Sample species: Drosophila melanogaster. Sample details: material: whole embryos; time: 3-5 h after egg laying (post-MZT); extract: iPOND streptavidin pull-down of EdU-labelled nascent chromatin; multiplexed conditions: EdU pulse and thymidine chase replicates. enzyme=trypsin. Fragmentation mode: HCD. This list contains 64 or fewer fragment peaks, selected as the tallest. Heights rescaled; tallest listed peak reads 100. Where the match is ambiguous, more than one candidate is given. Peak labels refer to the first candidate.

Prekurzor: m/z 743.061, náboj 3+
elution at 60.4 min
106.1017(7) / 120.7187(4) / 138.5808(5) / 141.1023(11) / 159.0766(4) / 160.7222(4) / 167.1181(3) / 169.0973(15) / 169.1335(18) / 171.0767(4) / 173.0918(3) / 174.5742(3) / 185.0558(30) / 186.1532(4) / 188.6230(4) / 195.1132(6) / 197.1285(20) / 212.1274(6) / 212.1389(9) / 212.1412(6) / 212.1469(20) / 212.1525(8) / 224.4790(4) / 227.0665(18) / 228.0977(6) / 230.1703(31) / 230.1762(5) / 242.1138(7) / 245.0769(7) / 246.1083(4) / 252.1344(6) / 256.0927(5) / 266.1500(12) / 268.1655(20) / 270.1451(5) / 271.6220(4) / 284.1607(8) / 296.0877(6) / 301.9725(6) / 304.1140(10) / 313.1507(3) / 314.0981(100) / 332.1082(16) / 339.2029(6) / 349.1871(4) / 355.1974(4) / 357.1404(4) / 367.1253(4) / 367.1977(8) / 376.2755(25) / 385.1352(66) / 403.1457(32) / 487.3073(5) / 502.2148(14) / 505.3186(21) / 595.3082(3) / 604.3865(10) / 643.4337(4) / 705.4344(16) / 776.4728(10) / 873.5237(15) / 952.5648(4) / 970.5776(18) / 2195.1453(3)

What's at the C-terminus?
Lysine [K].

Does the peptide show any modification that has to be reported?
Yes. On the peptide: acetylation on the N-terminus and a TMT 6/10/11-plex tag on K21.

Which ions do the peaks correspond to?
y1 +K[+229.1629] at 376.2755, y2 +E at 505.3186, y3 +V at 604.3865, y4 +T at 705.4344, y5 +A at 776.4728, y6 +P at 873.5237, y7 +P at 970.5776, b2 +[+42.0106]-SD at 245.0769, b3 +S at 332.1082, b4 +A at 403.1457, b5 +V at 502.2148, y2-H2O at 487.3073, y7-H2O at 952.5648, b2-H2O at 227.0665, b3-H2O at 314.0981, b4-H2O at 385.1352, a3 at 304.1140, internal AP-CO at 141.1023, internal SA at 159.0766, internal PP-CO at 167.1181, internal AP at 169.0973, internal PV-CO at 169.1335, internal AT at 173.0918, internal PP at 195.1132, internal PV at 197.1285, internal SAS-H2O at 228.0977, internal SAS at 246.1083, internal PAT-H2O at 252.1344, internal APP at 266.1500, internal PVA at 268.1655, internal PAT at 270.1451, internal SPV at 284.1607, internal PVAA at 339.2029, internal ASPV at 355.1974, internal PPAT at 367.1977, internal PPATVE at 595.3082, intact tag at 230.1703

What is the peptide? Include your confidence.
[+42.0106]-SDSAVATSASPVAAPPATVEK[+229.1629]
P(correct): 99%